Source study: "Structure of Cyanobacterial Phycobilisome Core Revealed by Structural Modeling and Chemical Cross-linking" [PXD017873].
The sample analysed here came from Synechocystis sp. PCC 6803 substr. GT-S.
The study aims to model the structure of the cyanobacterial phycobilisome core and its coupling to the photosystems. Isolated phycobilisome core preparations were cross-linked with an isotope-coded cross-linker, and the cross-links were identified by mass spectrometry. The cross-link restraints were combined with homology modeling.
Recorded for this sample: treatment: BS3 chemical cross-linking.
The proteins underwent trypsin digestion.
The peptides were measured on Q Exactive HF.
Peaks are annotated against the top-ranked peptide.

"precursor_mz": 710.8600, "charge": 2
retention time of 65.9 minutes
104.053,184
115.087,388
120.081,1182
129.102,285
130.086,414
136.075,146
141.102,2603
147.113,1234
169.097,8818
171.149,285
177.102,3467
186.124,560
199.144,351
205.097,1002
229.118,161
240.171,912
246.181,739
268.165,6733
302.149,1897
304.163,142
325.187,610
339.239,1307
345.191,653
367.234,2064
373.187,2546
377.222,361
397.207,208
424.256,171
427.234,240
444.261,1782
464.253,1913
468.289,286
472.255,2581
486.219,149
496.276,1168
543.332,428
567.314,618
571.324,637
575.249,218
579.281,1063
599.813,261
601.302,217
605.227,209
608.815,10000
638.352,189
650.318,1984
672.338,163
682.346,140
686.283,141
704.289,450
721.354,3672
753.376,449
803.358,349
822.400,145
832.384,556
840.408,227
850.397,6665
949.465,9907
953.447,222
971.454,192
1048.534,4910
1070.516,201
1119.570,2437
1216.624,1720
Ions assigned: 608.815 y12²⁺; 949.465 y9; 169.097 int PA; 268.165 int PAV; 850.397 y8; 1048.534 y10; 721.354 y7; 177.102 a2; 141.102 int PA-CO; 472.255 b5; 373.187 b4; 1119.570 y11; 367.234 int PAVV; 650.318 y6; 464.253 y4; 302.149 b3; 444.261 a5; 1216.624 y12; 147.113 y1; 120.081 imm(F); 496.276 int PAVVE; 579.281 y5; 205.097 b2; 246.181 y2; 345.191 a4; 571.324 b6; 567.314 int PAVVEA; 832.384 y8-H2O; 543.332 a6; 130.086 y1-NH3; 377.222 y3; 199.144 int VV; 129.102 y1-H2O; 171.149 int VV-CO; 599.813 y12-H2O²⁺; 104.053 imm(M); 229.118 int VE; 682.346 y13²⁺
Best hit: GFPAVVEAADSMVK, probability 0.99
Modified residues: none | Theoretical neutral mass: 1419.7068 Da | Explained intensity: 91% | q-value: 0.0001 | Stretches of unproven order: none